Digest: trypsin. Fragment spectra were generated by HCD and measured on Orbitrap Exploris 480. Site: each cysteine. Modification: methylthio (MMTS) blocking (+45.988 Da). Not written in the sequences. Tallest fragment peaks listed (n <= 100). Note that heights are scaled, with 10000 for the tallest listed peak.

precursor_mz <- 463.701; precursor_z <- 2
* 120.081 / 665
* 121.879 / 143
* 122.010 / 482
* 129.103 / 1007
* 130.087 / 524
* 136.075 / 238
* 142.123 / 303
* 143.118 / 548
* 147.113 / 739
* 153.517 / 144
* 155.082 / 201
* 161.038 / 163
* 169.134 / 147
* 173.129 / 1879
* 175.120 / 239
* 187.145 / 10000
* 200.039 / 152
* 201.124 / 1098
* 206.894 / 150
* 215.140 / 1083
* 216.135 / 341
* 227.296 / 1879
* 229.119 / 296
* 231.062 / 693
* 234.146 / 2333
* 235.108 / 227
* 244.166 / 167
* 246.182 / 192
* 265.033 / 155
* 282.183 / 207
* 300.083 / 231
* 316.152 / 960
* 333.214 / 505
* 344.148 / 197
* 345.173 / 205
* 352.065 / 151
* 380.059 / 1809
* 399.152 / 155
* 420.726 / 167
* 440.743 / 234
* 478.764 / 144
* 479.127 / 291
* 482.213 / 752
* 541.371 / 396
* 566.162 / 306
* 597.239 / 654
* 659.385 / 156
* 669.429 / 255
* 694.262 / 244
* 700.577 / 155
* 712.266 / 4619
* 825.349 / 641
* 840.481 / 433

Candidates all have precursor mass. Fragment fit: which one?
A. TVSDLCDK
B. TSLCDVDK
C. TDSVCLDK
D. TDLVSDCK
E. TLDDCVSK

E. Series b and y, matched ions: 3 for A, 2 for B, 2 for C, 3 for D and 8 for E.

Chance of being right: 0.99
Interpreted peaks:
129.103: y1-H2O
130.087: y1-NH3
147.113: y1
187.145: a2
201.124: internal-LD-CO
215.140: b2
216.135: y2-H2O
229.119: internal-LD
231.062: internal-DD
234.146: y2
265.033: internal-DC
333.214: y3
344.148: internal-LDD
380.059: internal-DDC
479.127: internal-DDCV
482.213: y4
597.239: y5
694.262: y6-H2O
712.266: y6
825.349: y7